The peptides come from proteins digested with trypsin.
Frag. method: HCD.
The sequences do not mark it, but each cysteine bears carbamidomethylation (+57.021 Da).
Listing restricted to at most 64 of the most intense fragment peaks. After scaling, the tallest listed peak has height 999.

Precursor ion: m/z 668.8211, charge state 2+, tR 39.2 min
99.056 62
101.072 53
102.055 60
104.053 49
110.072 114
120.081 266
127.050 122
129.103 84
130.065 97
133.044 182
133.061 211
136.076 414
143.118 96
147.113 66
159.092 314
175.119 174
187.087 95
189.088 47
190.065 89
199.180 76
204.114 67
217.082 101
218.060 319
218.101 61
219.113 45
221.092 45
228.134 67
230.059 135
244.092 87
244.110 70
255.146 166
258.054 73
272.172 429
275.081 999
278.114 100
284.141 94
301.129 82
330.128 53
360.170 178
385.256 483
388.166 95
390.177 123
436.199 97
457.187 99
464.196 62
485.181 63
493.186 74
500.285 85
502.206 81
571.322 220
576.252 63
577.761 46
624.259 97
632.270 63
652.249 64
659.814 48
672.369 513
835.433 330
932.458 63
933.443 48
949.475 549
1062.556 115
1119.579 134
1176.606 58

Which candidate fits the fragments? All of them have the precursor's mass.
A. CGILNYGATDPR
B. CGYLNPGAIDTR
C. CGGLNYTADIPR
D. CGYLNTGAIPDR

(C)
Number of matched b and y ions: 5 for A, 4 for B, 15 for C and 6 for D.

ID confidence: almost certain, 99%
Peaks accounted for:
133.044 → a1
136.076 → imm Y
175.119 → y1
190.065 → a2
218.060 → b2
228.134 → int. LN
255.146 → y2-NH3
272.172 → y2
275.081 → b3
278.114 → int. NY
360.170 → a4
385.256 → y3
388.166 → b4
485.181 → b5-NH3
500.285 → y4
502.206 → b5
571.322 → y5
659.814 → precursor-H2O 2+
672.369 → y6
835.433 → y7
949.475 → y8
1062.556 → y9
1119.579 → y10
1176.606 → y11